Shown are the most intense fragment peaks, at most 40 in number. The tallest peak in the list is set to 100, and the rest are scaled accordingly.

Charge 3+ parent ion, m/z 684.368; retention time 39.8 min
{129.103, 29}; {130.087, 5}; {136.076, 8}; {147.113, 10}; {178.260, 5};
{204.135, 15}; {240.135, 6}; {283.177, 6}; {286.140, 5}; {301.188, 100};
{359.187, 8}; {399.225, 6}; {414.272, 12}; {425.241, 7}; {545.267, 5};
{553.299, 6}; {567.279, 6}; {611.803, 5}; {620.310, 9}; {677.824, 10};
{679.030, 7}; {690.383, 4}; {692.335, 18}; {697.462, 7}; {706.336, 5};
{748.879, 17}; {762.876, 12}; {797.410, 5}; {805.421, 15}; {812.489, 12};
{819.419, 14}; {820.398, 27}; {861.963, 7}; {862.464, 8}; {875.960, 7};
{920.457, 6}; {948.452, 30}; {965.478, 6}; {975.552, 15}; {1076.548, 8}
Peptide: AMRWFQQKYDGIILPGK, 0.99
Molecular formula: C96H147N25O23S | Monoisotopic mass: 2050.0822 Da | Share of listed intensity explained: 80% | Backbone bonds with an ion: 14 of 16 | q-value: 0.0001 | Source protein: Large ribosomal subunit protein uL5 (RPL11, P62913) | Residues: 162-178 | Species: Homo sapiens | Measured neutral mass: 2050.082 Da
Fragment ions:
y1-H2O	129.103
y1-NH3	130.087
immonium Y	136.076
y1	147.113
y2	204.135
y3-H2O	283.177
internal DGI	286.140
y3	301.188
b3	359.187
internal DGII	399.225
y4	414.272
b4	545.267
b9-NH3++	611.803
b9++	620.310
b10++	677.824
b5	692.335
y7	697.462
b11++	706.336
b12++	762.876
y8	812.489
b13++	819.419
b6	820.398
b14++	875.960
a7	920.457
b7	948.452
y9	975.552
b8	1076.548

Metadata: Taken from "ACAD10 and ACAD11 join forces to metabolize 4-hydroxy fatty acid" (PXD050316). The specimen is from Homo sapiens. Recorded for this sample: material: cell lysate affinity pull-down; extract: anti-HA pull-down. The proteins had been digested by Glu-C. Fragment spectra were generated by HCD and measured on Orbitrap Fusion Lumos.